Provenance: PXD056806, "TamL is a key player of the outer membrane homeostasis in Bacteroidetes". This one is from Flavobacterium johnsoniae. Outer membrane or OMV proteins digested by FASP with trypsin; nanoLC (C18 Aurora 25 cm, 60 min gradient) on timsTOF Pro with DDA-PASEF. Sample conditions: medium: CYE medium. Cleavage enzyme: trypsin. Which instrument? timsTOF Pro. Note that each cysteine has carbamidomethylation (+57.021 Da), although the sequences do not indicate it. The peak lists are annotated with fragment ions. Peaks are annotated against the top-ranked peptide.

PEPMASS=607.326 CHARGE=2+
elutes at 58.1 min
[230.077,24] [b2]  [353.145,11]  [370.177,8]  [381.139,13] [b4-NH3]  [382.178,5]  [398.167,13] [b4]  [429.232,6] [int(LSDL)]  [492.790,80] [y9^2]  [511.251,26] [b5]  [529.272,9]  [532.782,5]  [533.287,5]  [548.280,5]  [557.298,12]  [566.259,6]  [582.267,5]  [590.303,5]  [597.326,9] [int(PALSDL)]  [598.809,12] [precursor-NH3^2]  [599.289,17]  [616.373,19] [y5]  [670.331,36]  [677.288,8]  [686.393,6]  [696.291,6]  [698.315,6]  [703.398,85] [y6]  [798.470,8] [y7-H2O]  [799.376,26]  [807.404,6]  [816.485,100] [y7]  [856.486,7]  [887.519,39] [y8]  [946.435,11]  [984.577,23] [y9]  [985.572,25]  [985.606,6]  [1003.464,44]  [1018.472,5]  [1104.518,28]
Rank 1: DNPALSDLQLK (prob. 0.99)
Modifications: none | Molecular formula: C52H88N14O19 | Backbone bonds with an ion: 5 of 10